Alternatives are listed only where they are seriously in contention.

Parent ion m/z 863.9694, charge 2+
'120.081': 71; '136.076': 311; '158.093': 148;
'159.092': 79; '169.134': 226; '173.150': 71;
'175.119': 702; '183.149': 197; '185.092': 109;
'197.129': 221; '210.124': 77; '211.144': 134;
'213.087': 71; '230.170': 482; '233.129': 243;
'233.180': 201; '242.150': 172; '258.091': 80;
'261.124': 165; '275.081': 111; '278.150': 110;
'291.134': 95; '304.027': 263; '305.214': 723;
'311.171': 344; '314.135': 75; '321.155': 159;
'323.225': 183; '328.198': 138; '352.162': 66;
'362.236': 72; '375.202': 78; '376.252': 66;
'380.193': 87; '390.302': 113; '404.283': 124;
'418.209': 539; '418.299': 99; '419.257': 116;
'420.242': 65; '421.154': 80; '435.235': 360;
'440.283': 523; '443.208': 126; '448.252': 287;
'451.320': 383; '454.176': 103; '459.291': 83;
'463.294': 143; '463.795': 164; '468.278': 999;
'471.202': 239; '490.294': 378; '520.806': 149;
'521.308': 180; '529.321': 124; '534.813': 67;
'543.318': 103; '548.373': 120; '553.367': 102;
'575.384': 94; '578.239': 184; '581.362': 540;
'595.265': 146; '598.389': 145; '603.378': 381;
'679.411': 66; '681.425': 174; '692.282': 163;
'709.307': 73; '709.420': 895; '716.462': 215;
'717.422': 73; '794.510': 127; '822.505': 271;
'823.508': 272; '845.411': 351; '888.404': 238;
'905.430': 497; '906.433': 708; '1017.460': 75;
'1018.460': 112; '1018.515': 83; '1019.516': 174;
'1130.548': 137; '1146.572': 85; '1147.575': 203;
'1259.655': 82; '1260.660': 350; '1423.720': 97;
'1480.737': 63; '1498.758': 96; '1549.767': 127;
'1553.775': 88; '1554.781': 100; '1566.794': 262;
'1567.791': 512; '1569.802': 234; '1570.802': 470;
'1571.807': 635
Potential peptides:
  [+304.2071]-YLQIPVNC[+57.0215]PYR, high, 99%
PTMs: a TMTpro tag on the N-terminus and carbamidomethylation on C8 | Formula: C73[13C]7H124N18[15N]2O20S | Monoisotopic mass: 1725.9197 Da | Matched intensity: 42% | Bonds covered: 8 of 10 | Specificity: one end was not made by the enzyme | Residues whose order the peaks leave open: P5-V6, P9-Y10
Assignments: 136.08 immonium Y; 158.09 y1-NH3; 175.12 y1; 305.21 intact tag; 311.17 int(PVN); 321.16 y2-NH3; 418.21 y3-NH3; 421.15 int(C[+57.0215]PY); 435.24 y3; 440.28 a1; 468.28 b1; 471.20 int(PVNC[+57.0215]); 553.37 a2; 578.24 y4-NH3; 581.36 b2; 595.27 y4; 681.43 a3; 692.28 y5-NH3; 709.31 y5; 709.42 b3; 794.51 a4; 822.51 b4; 823.51 b4 isotope; 888.40 y7-NH3; 905.43 y7; 1018.52 y8; 1146.57 y9; 1259.66 y10

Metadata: Sample source (organism): Rattus norvegicus. Male Wistar rats were fed the direct thyroid toxicant propylthiouracil or the indirect toxicant phenytoin at two doses for 2 or 4 weeks, or 4 weeks plus 2 weeks recovery, with vehicle-diet controls, to study thyroid toxicity by multi-omics. Liver and thyroid proteomes were measured in TMTpro 16-plex mixes, each combining treatment groups, controls and a pooled reference. The runs here are the two fractions of one liver TMT mix. Experimental condition: strain: Wistar (RjHan:WI), male; material: liver; fraction: 1. Proteins were subjected to digestion with trypsin. Instrument = Q Exactive HF; fragmentation = HCD.